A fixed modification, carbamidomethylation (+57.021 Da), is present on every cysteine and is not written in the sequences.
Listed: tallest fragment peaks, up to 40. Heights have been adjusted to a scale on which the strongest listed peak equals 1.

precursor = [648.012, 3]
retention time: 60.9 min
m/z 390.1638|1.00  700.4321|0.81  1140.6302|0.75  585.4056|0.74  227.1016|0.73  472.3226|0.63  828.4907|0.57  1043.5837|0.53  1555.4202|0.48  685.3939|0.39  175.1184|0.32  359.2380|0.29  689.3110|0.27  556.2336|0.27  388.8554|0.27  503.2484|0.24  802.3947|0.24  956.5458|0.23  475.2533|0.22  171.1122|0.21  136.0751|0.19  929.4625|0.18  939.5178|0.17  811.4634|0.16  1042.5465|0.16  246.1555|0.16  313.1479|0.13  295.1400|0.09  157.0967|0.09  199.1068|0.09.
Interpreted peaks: Imm-Y at 136.0751, b2 at 171.1122, y1 at 175.1184, internal-EP-CO at 199.1068, internal-EP at 227.1016, y2 at 246.1555, internal-PSQ-H2O at 295.1400, internal-PSQ at 313.1479, y3 at 359.2380, internal-PEY at 390.1638, y4 at 472.3226, internal-PEYI at 503.2484, internal-PSQQD at 556.2336, y5 at 585.4056, b6 at 689.3110, y6 at 700.4321, b7 at 802.3947, y7-NH3 at 811.4634, y7 at 828.4907, y8-NH3 at 939.5178, y8 at 956.5458, y9 at 1043.5837, y10 at 1140.6302
Hits:
  LGEPEYIPSQQDILLAR - 99%
PTMs: none
Monoisotopic mass: 1941.0207 Da
Intensity explained: 83%
Cleavages seen: 12 of 16
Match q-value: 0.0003
Source protein: G protein subunit alpha 13 (GNA13, G5E6P3)
Taxon: Bos taurus
Observed mass: 1941.014 Da
Order taken from the database: L1-G2, E3-Y6

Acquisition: The sample under study is from Bos taurus. Sample conditions: strain: TBL20 (BL20 infected with Theileria annulata Hissar); material: extracellular vesicles from culture supernatant; treatment: Theileria annulata infection; time: 12 hours conditioning; medium: RPMI with 20% EV-depleted fetal calf serum; extract: ultracentrifugation EV pellet, tryptic digest. Protease: trypsin. Instrument | Q Exactive.